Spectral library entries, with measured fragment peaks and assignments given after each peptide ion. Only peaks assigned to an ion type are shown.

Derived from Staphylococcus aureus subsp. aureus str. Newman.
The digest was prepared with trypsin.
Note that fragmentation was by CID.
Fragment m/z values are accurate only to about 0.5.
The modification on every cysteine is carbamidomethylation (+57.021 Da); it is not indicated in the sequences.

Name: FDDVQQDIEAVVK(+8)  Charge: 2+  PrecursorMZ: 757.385
```text
(1037.6 100%) y(9)
(909.6 73%) y(8)
(781.5 35%) y(7)
(1038.7 33%) y(9) 13C
(378.1 32%) b(3)
(449.2 29%) a(4)
(553.4 26%) y(5)
(910.6 25%) y(8) 13C
(477.3 19%) b(4)
(605.3 18%) b(5)
(733.4 16%) b(6)
(424.4 15%) y(4)
(1260.6 15%) b(11)
(1020.6 14%) y(9)-17
(1251.7 14%) y(11)
(666.4 12%) y(6)
(1136.8 12%) y(10)
(1359.7 11%) b(12)
(1090.7 10%) b(9)
(748.7 10%) precursor-18(2+)
(1021.6 9%) y(9)-17 13C
(892.6 8%) y(8)-17
(933.6 8%) a(8)
(848.4 7%) b(7)
(782.5 7%) y(7) 13C
(1161.5 7%) b(10)
(1261.7 7%) b(11) 13C
(606.3 7%) b(5) 13C
(1252.9 7%) y(11) 13C
(353.3 6%) y(3)
(519.5 6%) y(9)(2+)
(1137.7 6%) y(10) 13C
(891.7 6%) y(8)-18
(626.5 6%) y(11)(2+)
(1019.6 6%) y(9)-18
(1360.7 5%) b(12) 13C
(961.5 5%) b(8)
(379.2 5%) b(3) 13C
(1242.7 5%) b(11)-18
(263.2 5%) b(2)
```
Certainty: confident, 99%

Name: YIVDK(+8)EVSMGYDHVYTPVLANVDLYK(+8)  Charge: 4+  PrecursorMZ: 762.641
```text
(1053.1 100%) b(18)(2+)
(955.2 63%) b(16)(2+)
(1053.7 57%) y(18)(2+)
(946.1 42%) b(16)-18(2+)
(830.5 30%) y(7)
(1109.8 27%) b(19)(2+)
(943.6 17%) y(8)
(835.0 15%) b(22)(3+)
(904.6 11%) b(15)(2+)
(546.4 11%) y(4)
(645.4 10%) y(5)
(742.5 9%) y(6)-17
(637.1 8%) b(16)(3+)
(570.4 8%) y(10)(2+)
(831.5 7%) y(7) 13C
(944.6 4%) y(8) 13C
(547.5 3%) y(4) 13C
```
Certainty: confident, 99%

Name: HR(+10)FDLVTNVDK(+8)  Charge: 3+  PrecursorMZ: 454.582
```text
(584.4 100%) y(5)
(389.7 69%) b(6)(2+)
(340.2 66%) b(5)(2+)
(679.4 57%) b(5)
(497.2 38%) b(8)(2+)
(778.5 32%) b(6)
(595.6 27%) b(10)-18(2+)
(683.4 26%) y(6)
(440.4 24%) b(7)(2+)
(796.6 22%) y(7)
(547.0 21%) b(9)(2+)
(483.3 21%) y(4)
(680.5 19%) b(5) 13C
(431.4 18%) b(7)-18(2+)
(566.5 18%) b(4)
(423.4 14%) a(3)
```
Certainty: confident, 99%

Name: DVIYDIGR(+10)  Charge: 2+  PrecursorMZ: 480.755
```text
(633.4 100%) y(5)
(746.5 96%) y(6)
(373.8 38%) y(6)(2+)
(472.0 36%) precursor-18(2+)
(215.1 31%) b(2)
(747.5 26%) y(6) 13C
(187.1 26%) a(2)
(328.2 26%) b(3)
(470.3 22%) y(4)
(634.4 19%) y(5) 13C
(355.2 7%) y(3)
(719.5 5%) b(6)
(242.1 5%) y(2)
```
Certainty: confident, 99%

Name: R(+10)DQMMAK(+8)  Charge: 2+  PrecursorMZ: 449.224
```text
(440.1 100%) precursor-18(2+)
(743.4 50%) b(6)
(672.4 30%) b(5)
(541.3 18%) b(4)
(616.4 18%) y(5)
(137.0 13%) y(1)-18
(282.1 10%) b(2)
(226.2 9%) y(2)
(155.1 8%) y(1)
(744.5 6%) b(6) 13C
(673.4 5%) b(5) 13C
(599.4 5%) y(5)-17
```
Certainty: confident, 98%

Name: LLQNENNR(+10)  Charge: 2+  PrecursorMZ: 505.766
```text
(784.4 100%) y(6)
(392.7 74%) y(6)(2+)
(656.3 61%) y(5)
(383.7 52%) y(6)-18(2+)
(496.5 48%) precursor-18(2+)
(199.2 22%) a(2)
(413.2 22%) y(3)
(449.2 19%) y(7)(2+)
(227.1 18%) b(2)
(542.3 16%) y(4)
(355.2 14%) b(3)
(319.8 12%) y(5)-18(2+)
(767.4 12%) y(6)-17
(598.5 11%) b(5)
(469.3 9%) b(4)
(581.3 8%) b(5)-17
(299.2 6%) y(2)
(452.3 4%) b(4)-17
(766.4 4%) y(6)-18
(185.2 4%) y(1)
```
Certainty: confident, 99%